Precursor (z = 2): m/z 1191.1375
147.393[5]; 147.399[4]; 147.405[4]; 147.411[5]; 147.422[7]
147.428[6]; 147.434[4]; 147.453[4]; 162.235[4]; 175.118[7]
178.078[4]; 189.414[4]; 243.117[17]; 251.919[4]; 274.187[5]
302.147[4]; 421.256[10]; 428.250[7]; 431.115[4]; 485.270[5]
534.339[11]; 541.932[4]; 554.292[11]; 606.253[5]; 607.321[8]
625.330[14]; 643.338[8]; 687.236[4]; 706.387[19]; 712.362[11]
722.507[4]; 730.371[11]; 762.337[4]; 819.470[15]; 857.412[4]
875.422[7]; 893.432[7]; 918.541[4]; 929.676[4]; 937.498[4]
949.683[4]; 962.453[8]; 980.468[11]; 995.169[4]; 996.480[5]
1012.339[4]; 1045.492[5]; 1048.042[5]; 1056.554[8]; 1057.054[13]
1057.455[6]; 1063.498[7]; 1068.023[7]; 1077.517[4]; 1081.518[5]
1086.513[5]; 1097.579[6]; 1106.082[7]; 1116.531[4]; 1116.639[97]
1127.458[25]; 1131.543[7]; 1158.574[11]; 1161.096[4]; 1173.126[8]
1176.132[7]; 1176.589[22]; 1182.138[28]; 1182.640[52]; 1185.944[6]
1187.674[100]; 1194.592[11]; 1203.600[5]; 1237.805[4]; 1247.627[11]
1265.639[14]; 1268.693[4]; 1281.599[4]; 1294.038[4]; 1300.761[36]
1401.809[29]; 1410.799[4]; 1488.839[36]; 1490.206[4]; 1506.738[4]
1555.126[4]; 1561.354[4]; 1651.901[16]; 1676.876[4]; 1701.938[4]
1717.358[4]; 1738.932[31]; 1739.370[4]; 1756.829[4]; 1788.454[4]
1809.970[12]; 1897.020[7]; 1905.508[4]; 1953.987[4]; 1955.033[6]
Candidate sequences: {"GIVGTGSASYSTIAPTVLGDLFVR": "almost certain, 99%"}
Modified residues: none | Calculated mass: 2380.2638 Da | Matched intensity: 70% | Backbone bonds with an ion: 19 of 23 | Measured neutral mass: 2380.260 Da | Order not shown by the fragments: G1-I2, G4-T5, P15-T16, G19-D20
Explained peaks:
m/z 175.118: y1+
m/z 274.187: y2+
m/z 421.256: y3+
m/z 428.250: b5+
m/z 485.270: b6+
m/z 534.339: y4+
m/z 554.292: b7-H2O+
m/z 625.330: b8-H2O+
m/z 643.338: b8+
m/z 706.387: y6+
m/z 712.362: b9-H2O+
m/z 730.371: b9+
m/z 819.470: y7+
m/z 875.422: b10-H2O+
m/z 893.432: b10+
m/z 918.541: y8+
m/z 962.453: b11-H2O+
m/z 980.468: b11+
m/z 1048.042: y21-NH3++
m/z 1056.554: y21++
m/z 1057.054: y21++ isotope
m/z 1063.498: b12-H2O+
m/z 1081.518: b12+
m/z 1097.579: y22-NH3++
m/z 1106.082: y22++
m/z 1116.639: y10+
m/z 1176.589: b13-H2O+
m/z 1182.138: precursor-H2O++
m/z 1182.640: precursor-H2O++ isotope
m/z 1187.674: y11+
m/z 1194.592: b13+
m/z 1247.627: b14-H2O+
m/z 1265.639: b14+
m/z 1300.761: y12+
m/z 1401.809: y13+
m/z 1488.839: y14+
m/z 1651.901: y15+
m/z 1738.932: y16+
m/z 1809.970: y17+
m/z 1897.020: y18+

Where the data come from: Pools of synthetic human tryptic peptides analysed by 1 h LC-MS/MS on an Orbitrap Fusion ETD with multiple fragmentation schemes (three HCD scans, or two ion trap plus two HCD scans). Sample details: run type: standard. Fragmented using HCD. The peptides are synthetic standards.